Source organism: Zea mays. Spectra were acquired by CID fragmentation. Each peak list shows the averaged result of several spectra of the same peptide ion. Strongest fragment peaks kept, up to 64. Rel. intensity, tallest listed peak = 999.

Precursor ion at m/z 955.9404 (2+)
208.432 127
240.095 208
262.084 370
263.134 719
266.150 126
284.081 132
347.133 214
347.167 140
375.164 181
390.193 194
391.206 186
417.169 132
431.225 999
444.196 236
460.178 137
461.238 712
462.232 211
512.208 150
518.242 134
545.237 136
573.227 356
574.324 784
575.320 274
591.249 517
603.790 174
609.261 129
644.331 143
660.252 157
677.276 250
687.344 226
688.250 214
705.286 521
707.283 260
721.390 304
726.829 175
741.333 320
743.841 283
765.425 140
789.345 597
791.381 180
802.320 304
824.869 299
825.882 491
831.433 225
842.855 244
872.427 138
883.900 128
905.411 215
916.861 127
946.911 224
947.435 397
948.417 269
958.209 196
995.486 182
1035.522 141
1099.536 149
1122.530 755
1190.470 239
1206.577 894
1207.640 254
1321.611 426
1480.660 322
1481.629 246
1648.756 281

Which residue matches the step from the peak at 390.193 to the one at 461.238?
The gap equals 71.045 and corresponds to alanine (A), which has a residue mass of 71.037.

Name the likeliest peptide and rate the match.
1. TC[+57.0215]ISENPDC[+57.0215]LFIATNR - firm, 99%

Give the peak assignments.
262.084 [b2], 347.167 [a3], 375.164 [b3], 390.193 [y3], 444.196 [b4-H2O], 461.238 [y4], 573.227 [b5-H2O], 574.324 [y5], 575.320 [y5 iso1], 591.249 [b5], 603.790 [y10++], 677.276 [a6], 688.250 [b6-NH3], 705.286 [b6], 721.390 [y6], 802.320 [b7], 905.411 [y15++], 946.911 [prec-H2O++], 947.435 [prec-NH3++], 1190.470 [b10], 1206.577 [y10]

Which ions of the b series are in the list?
b2, b3, b5, b6, b7 and b10.

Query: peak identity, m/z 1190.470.
Ion b10 is the peak at m/z 1190.470: the first 10 residues (TCISENPDCL), charge 1+.